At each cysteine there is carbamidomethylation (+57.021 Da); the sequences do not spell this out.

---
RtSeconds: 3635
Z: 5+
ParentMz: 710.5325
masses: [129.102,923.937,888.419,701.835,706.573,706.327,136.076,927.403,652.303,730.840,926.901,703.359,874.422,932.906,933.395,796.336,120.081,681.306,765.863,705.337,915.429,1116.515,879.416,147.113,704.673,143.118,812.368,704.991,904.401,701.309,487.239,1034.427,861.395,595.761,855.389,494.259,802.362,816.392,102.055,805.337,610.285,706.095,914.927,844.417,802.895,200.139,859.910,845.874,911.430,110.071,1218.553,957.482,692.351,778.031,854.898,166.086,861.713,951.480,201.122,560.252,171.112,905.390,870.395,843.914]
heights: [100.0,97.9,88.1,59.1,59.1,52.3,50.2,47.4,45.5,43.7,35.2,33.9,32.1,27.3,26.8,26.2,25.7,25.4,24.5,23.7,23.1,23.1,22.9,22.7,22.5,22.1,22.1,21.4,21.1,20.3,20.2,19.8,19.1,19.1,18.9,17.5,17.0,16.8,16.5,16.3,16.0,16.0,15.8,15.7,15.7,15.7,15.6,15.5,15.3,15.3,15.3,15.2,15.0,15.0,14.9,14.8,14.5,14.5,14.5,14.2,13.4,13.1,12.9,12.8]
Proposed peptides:
- EKETN[Deamidated]GDTTGIAVDGGGVAGSTQVIAEEDYDHRR, probability 0.75
- another sequence or form, probability 0.25
Ions assigned: {"a1": 102.055, "immonium H": 110.071, "immonium Y": 136.076, "y8 2+": 560.252, "y9 2+": 595.761, "y10 2+": 652.303, "y11 2+": 701.835, "y20 3+": 706.327, "y12 2+": 765.863, "b17 2+": 802.362, "y13 2+": 816.392, "y14 2+": 859.910, "y6": 861.395, "y15-H2O 2+": 879.416, "y15 2+": 888.419, "y16-H2O 2+": 914.927, "y16-NH3 2+": 915.429, "y16 2+": 923.937, "b10": 1034.427, "y21 2+": 1116.515, "b12": 1218.553}

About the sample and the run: Sample details: material: tempeh; extract: SDS lysate, S-Trap tryptic peptides. The peptides come from proteins digested with trypsin. The mass spectrometer used was Orbitrap Exploris 480, with HCD as the fragmentation method.